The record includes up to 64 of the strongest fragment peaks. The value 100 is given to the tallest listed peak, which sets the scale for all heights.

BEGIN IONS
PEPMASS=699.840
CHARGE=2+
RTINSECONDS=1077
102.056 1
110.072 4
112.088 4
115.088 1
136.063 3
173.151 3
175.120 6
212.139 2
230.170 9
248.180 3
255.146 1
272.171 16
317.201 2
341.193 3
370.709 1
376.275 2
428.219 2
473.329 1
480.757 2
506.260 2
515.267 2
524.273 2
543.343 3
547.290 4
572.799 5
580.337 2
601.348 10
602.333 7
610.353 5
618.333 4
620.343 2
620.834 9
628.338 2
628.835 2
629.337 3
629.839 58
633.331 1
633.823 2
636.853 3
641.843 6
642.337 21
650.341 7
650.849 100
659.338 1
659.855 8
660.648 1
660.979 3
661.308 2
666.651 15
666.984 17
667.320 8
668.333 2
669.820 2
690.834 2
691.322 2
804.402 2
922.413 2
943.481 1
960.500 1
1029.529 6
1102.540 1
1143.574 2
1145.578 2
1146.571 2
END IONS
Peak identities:
102.056 → immonium E
112.088 → immonium R-NH3
175.120 → y1
230.170 → tag ion
255.146 → y2-NH3
272.171 → y2
317.201 → b1
341.193 → y3-H3PO4
480.757 → b6²⁺
515.267 → b7-H3PO4²⁺
547.290 → b3
618.333 → b4
650.849 → parent-H3PO4²⁺
690.834 → parent-H2O²⁺
691.322 → parent-NH3²⁺
804.402 → b5
943.481 → b6-NH3
960.500 → b6
1029.529 → b7-H3PO4
Top hit: [TMT6plex]-STEAWRS[Phospho]PR
Confidence: 0.99
Mods: a TMT 6/10/11-plex tag on the N-terminus and phosphorylation on S7
Formula: C54[13C]4H93N17[15N]O20P
Theoretical neutral mass: 1397.6656 Da
Matched intensity: 41%
Bonds covered: 7 of 8
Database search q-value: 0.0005
Taxon: Danio rerio

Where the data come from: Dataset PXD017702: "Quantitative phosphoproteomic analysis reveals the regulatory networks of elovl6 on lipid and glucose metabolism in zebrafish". Material from Danio rerio was analysed. The sample: material: liver; extract: IMAC phosphopeptide enrichment; tmt mix: wild type and elovl6 knockout livers. Proteins were proteolysed with trypsin. MS2 spectra: HCD, acquired on Q Exactive Plus.